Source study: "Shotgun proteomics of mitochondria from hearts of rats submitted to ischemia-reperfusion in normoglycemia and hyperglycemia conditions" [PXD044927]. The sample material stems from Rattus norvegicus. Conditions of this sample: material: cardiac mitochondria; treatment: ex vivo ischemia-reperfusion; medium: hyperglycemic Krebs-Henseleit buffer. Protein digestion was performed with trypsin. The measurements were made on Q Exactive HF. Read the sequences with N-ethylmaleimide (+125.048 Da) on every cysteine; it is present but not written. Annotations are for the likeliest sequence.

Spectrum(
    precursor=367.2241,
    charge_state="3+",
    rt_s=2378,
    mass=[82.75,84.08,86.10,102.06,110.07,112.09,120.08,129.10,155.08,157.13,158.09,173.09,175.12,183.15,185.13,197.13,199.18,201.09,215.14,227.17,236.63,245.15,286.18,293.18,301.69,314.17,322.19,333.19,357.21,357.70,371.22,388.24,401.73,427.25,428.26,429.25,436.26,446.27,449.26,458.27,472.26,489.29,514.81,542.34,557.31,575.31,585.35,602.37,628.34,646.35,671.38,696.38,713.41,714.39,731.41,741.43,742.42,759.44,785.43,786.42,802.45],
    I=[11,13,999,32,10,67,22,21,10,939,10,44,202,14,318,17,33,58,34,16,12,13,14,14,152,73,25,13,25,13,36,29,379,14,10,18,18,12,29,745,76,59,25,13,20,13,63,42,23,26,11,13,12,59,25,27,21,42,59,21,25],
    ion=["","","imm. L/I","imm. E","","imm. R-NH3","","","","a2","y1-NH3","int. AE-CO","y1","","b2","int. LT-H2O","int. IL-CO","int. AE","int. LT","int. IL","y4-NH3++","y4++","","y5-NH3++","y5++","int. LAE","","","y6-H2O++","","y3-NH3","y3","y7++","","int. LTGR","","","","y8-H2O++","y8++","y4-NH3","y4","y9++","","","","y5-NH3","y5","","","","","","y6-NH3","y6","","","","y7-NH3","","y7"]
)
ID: AILAELTGRR 99%
PTMs: none; Precursor neutral mass: 1098.650 Da; Order taken from the database: G8-R9